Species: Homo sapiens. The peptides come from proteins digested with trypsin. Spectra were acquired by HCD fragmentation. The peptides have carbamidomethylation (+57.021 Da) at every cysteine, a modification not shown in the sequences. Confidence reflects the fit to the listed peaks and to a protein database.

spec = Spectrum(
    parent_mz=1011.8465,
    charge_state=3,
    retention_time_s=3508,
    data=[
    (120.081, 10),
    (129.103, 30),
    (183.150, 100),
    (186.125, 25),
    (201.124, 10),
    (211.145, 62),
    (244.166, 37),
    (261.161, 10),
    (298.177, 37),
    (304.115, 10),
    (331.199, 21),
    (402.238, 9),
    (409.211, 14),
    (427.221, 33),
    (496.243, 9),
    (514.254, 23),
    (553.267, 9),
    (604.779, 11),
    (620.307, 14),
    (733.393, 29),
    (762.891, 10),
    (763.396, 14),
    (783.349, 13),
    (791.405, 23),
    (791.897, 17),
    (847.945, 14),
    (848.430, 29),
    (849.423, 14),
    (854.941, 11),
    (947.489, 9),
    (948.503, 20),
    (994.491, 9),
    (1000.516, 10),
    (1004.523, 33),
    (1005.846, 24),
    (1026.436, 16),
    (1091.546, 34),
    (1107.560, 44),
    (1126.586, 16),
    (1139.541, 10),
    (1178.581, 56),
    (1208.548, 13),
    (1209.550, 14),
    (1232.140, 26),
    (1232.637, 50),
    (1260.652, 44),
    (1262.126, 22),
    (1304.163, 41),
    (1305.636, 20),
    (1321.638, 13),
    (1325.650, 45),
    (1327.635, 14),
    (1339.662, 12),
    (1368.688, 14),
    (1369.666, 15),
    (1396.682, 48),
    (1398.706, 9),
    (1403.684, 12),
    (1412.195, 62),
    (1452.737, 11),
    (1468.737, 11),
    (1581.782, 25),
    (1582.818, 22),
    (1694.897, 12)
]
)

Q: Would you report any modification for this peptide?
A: No reportable modification.

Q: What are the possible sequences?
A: PLSESGPDNELSILGKAFSSGVDLSMASPK (0.99)

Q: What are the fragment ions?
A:
* 120.08 = imm F
* 129.10 = y1-H2O
* 183.15 = a2
* 186.13 = int. GK
* 201.12 = int. LS
* 211.15 = b2
* 244.17 = y2
* 298.18 = b3
* 304.12 = int. SES
* 331.20 = y3
* 402.24 = y4
* 409.21 = b4-H2O
* 427.22 = b4
* 496.24 = b5-H2O
* 514.25 = b5
* 553.27 = b6-H2O
* 620.31 = y6
* 733.39 = y7
* 762.89 = y15++
* 763.40 = y15++ M+1
* 783.35 = b8
* 791.41 = y16++
* 847.95 = y17++
* 848.43 = y8
* 854.94 = b17++
* 947.49 = y9
* 1004.52 = y10
* 1005.85 = prec-H2O+++
* 1026.44 = b10
* 1091.55 = y11
* 1139.54 = b11
* 1178.58 = y12
* 1208.55 = b12-H2O
* 1209.55 = b12-NH3
* 1232.14 = y24++
* 1232.64 = y24++ M+1
* 1260.65 = y25++
* 1304.16 = y26++
* 1321.64 = b13-H2O
* 1325.65 = y13
* 1339.66 = b13
* 1368.69 = y27++
* 1396.68 = y14
* 1403.68 = y28-NH3++
* 1412.20 = y28++
* 1452.74 = b14
* 1468.74 = y29++
* 1581.78 = y16
* 1694.90 = y17

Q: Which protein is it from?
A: E3 ubiquitin-protein ligase RNF135 (RNF135, Q8IUD6), residues 157 to 186.

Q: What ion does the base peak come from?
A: The ion at m/z 183.150 is a2, corresponding to the first 2 residues (PL), charge 1+, minus CO.

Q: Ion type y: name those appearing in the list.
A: y2, y3, y4, y6, y7, y8, y9, y10, y11, y12, y13, y14, y15, y16, y17, y24, y25, y26, y27, y28 and y29.